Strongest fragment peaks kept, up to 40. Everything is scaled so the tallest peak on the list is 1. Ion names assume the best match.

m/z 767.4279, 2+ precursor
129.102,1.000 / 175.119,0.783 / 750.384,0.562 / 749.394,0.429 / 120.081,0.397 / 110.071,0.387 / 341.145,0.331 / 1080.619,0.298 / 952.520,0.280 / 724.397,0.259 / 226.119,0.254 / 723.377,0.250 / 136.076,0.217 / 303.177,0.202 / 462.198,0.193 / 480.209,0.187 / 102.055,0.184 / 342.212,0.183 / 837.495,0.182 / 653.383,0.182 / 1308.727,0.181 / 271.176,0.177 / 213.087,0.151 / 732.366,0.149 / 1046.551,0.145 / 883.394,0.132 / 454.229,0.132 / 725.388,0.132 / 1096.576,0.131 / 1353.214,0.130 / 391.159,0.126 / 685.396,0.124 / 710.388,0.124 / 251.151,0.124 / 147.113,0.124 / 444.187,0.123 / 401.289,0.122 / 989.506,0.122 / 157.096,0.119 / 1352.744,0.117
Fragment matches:
110.071  immonium H
175.119  y1
226.119  b2
271.176  y2-NH3
341.145  b3
401.289  y3
454.229  b4
710.388  y12-NH3²⁺
837.495  y7
952.520  y8
1080.619  y9
1308.727  y11
Sequence: PQDIKDLAHDILR
Posterior probability: 0.99
Modifications: none
Elemental formula: C67H112N20O21
Mass error: +6.6 ppm
Intensity explained: 34%
Bond coverage: 7 of 12
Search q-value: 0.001
Protein match: ATPase associated with various cellular activities AAA_3 (Amuc_1781, B2UMP3)

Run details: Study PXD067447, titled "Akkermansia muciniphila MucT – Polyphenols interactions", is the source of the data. The sample was taken from Akkermansia muciniphila ATCC BAA-835. Experimental condition: strain: MucT (ATCC BAA-835); material: cells; medium: basal medium; treatment: vehicle control; time: 21 h. Proteolytic enzyme: trypsin. Measured on Orbitrap Exploris 480 (HCD).